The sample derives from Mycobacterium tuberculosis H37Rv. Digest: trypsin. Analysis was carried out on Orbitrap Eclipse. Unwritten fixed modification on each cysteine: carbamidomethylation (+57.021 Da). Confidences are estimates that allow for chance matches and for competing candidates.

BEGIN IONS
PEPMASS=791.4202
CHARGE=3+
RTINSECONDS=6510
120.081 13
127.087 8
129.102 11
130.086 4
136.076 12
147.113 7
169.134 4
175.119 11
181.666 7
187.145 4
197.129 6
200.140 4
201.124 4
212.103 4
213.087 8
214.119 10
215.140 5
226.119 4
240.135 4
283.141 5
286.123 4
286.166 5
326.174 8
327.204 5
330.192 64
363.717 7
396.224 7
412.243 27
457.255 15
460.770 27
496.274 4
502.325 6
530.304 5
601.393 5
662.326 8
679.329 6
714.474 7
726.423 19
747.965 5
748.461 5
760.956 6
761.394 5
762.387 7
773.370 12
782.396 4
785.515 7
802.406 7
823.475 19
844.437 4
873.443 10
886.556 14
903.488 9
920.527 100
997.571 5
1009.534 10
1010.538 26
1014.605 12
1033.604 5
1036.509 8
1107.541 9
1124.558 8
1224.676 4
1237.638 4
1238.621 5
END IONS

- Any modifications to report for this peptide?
  The answer is no.

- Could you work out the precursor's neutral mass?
  2371.239 Da, the result of (m/z minus 1.00728) times 3.

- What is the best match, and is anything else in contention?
  AAALAFEQAYAMTLPPPVVAANR 0.99

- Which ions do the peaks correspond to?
  120.081: immonium F
136.076: immonium Y
169.134: internal-PV-CO
175.119: y1
187.145: internal-TL-CO
197.129: internal-PV
214.119: b3
215.140: internal-TL
327.204: b4
363.717: y7++
412.243: y8++
460.770: y9++
530.304: y5
726.423: y7
802.406: b8
823.475: y8
873.443: b9
920.527: y9
1033.604: y10
1036.509: b10
1107.541: b11

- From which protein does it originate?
  Transporter PPE51 (PPE51, P9WHY3), residues 92 to 114.

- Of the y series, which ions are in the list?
  y1, y5, y7, y8, y9 and y10.

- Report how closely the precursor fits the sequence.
  Error in ppm: +1.2 (calculated m/z 791.4192).

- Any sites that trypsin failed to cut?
  There are none.